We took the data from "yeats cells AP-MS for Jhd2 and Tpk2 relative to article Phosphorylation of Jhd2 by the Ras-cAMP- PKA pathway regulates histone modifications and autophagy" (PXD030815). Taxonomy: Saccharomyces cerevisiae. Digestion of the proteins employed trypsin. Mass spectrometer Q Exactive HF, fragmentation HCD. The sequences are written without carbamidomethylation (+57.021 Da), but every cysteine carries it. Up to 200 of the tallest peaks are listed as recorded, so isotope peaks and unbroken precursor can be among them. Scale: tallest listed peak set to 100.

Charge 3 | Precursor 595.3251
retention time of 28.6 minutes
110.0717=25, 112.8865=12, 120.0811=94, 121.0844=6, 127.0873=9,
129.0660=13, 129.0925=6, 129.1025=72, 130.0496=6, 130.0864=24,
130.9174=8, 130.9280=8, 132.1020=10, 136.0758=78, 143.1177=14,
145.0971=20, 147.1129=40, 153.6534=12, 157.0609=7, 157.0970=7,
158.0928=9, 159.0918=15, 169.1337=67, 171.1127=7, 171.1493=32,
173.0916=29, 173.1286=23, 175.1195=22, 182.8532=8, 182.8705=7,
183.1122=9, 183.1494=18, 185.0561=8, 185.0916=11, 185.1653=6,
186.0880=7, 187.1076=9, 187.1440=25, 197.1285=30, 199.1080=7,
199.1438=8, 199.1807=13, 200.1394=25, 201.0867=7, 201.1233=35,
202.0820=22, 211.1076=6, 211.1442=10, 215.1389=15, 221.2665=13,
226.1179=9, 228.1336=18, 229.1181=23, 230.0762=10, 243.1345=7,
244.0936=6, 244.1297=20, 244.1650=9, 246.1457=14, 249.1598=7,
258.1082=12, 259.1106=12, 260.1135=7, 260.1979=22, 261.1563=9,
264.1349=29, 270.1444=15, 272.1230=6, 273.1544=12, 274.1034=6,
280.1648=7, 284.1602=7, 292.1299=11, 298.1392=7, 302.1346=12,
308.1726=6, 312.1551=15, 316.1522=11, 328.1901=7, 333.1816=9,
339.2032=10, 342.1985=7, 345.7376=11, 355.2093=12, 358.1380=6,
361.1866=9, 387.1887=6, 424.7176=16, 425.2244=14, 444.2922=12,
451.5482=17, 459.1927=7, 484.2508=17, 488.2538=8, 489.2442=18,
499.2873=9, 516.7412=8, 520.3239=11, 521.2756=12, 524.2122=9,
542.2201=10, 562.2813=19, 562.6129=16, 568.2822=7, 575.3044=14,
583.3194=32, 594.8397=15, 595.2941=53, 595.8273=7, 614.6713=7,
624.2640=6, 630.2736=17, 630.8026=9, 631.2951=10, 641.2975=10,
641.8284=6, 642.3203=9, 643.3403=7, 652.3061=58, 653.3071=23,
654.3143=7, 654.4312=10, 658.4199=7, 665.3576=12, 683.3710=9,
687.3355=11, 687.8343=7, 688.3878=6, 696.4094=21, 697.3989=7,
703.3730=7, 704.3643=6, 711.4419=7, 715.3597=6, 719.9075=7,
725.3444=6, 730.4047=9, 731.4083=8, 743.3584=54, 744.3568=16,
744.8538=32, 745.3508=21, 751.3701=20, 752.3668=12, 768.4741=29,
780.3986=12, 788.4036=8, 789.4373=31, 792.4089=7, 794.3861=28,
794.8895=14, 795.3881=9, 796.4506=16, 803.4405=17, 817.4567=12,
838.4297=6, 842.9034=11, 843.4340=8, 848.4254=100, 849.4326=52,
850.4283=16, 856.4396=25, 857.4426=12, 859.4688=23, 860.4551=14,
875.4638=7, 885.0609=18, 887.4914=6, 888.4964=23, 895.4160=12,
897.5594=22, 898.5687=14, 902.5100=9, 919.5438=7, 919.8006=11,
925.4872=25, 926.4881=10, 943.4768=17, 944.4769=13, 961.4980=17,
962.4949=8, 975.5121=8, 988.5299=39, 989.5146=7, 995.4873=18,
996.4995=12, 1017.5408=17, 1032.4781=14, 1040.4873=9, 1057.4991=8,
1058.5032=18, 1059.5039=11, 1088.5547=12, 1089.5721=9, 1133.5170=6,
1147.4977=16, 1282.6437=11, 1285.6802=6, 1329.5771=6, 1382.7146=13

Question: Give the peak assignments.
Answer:
mz,ion
147.1129,y1 +K
355.2093,y3 +HA
484.2508,y4 +E
583.3194,y5 +V
696.4094,y6 +L
859.4688,y7 +Y
1285.6802,y11
643.3403,y11 2+
499.2873,b4
683.3710,b6 +PS
796.4506,b7 +L
925.4872,b8 +E
1088.5547,b9 +Y
129.1025,y1-H2O
130.0864,y1-NH3
200.1394,y2-H2O
201.1233,y2-NH3
665.3576,b6-H2O
333.1816,b6-H2O 2+
110.0717,imm(H)
136.0758,imm(Y)
926.4881,b8 13C

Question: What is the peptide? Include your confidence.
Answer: KLEQPSLEYLVEHAK
Probability correct: 0.99

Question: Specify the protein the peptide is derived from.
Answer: Nuclear migration protein NUM1 (NUM1, Q00402), residues 653 to 667.

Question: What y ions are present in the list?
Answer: y1, y3, y4, y5, y6, y7 and y11.

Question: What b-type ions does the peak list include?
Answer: b4, b6, b7, b8 and b9.